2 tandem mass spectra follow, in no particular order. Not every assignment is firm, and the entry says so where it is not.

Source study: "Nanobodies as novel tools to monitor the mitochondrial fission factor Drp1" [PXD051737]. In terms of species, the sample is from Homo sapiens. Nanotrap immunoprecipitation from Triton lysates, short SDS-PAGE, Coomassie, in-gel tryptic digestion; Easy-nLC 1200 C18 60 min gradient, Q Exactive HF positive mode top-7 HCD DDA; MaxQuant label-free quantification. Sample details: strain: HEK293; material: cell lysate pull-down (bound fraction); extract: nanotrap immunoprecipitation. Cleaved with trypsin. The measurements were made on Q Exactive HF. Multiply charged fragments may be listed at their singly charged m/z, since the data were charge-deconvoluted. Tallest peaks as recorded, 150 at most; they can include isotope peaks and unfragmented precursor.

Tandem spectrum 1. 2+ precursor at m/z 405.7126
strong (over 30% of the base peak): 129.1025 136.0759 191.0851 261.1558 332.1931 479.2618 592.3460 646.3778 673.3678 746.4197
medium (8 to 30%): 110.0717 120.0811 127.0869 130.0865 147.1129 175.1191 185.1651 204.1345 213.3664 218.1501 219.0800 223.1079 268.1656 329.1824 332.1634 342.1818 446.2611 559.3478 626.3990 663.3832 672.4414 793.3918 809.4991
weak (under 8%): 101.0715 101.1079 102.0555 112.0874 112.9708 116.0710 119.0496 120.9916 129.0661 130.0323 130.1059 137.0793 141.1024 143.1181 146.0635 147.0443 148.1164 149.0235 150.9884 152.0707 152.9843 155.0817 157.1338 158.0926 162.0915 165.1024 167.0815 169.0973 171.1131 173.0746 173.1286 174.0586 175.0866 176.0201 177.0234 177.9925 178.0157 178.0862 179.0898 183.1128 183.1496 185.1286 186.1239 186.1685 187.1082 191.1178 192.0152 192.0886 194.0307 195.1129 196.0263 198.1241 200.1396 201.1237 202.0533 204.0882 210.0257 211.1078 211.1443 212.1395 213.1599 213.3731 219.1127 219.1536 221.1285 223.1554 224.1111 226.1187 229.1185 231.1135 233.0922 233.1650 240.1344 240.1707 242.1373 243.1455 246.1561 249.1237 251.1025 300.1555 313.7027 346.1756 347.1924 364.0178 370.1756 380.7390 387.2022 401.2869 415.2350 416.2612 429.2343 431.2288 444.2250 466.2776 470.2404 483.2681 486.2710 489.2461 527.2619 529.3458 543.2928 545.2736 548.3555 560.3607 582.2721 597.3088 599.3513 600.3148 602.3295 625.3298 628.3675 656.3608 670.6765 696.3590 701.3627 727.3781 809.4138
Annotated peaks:
* 147.1129 = y(1) +K
* 204.1345 = y(2) +G
* 261.1558 = y(3) +G
* 332.1931 = y(4) +A
* 479.2618 = y(5) +F
* 240.1344 = y(5)++
* 592.3460 = y(6) +L
* 663.3832 = y(7) +A
* 219.0800 = b(2) +M(+15.99)A
* 332.1634 = b(3) +L
* 129.1025 = y(1)-H2O
* 130.0865 = y(1)-NH3
* 186.1239 = y(2)-H2O
* 187.1082 = y(2)-NH3
* 243.1455 = y(3)-H2O
* 155.0817 = b(2)-CH4SO
* 268.1656 = b(3)-CH4SO
* 415.2350 = b(4)-CH4SO
* 486.2710 = b(5)-CH4SO
* 543.2928 = b(6)-CH4SO
* 600.3148 = b(7)-CH4SO
* 191.0851 = a(2)
* 101.1079 = immonium K
* 120.0811 = immonium F
* 130.1059 = y(1)-H2O M+1
* 148.1164 = y(1) M+1
* 192.0886 = a(2) M+1
Leading candidate: M(+15.99)ALFAGGK
Estimated confidence: 0.98
Precursor error: +0.1 ppm
Species: Homo sapiens

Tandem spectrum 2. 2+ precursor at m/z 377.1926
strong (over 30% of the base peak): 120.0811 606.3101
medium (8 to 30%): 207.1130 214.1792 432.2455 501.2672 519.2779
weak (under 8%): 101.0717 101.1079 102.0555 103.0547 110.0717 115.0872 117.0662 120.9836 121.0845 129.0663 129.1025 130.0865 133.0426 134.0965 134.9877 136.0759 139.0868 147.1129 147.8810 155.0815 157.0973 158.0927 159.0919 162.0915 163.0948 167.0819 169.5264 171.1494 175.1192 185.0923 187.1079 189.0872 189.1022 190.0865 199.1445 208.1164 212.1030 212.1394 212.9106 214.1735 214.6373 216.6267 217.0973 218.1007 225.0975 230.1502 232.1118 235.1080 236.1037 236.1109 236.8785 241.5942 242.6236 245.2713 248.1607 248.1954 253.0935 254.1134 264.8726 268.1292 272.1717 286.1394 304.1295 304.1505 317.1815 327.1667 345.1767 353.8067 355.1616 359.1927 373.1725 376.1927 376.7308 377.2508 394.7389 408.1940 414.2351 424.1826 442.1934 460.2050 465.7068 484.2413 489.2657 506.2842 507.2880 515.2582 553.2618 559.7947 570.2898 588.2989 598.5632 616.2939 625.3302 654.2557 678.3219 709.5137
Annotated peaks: none made
Leading candidate: no peptide assigned